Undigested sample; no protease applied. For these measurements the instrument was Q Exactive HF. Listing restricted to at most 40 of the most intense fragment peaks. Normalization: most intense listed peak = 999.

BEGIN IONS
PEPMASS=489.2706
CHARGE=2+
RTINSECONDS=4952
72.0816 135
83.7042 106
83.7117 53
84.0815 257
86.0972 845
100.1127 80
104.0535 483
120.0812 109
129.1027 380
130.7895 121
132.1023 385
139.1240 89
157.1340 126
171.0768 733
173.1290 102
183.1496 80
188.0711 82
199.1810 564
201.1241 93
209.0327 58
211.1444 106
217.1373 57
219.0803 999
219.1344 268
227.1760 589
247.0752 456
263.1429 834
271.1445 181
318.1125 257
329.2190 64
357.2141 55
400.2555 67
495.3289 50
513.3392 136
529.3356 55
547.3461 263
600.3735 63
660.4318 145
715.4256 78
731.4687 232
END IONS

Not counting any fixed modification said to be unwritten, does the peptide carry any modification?
No.

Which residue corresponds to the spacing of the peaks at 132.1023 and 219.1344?
The gap is 87.0321, which matches serine (S), residue mass 87.0320.

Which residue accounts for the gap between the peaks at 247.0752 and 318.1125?
Peak-to-peak difference 71.0373; matches alanine (A), residue mass 71.0371.

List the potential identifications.
DMALKSLSL
How sure: 99%

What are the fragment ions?
84.0815,immonium K-17
86.0972,immonium L/I
104.0535,immonium M
132.1023,y1
201.1241,y2-18
219.0803,a2
219.1344,y2
247.0752,b2
271.1445,b5-18^2
318.1125,b3
329.2190,int. LKS
400.2555,int. ALKS
529.3356,y5-18
547.3461,y5
660.4318,y6
731.4687,y7

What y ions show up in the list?
y1, y2, y5, y6 and y7.

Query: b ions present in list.
b2 and b3.

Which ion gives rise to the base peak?
The signal at m/z 219.0803 corresponds to a2, namely the first 2 residues (DM), charge 1+, minus CO.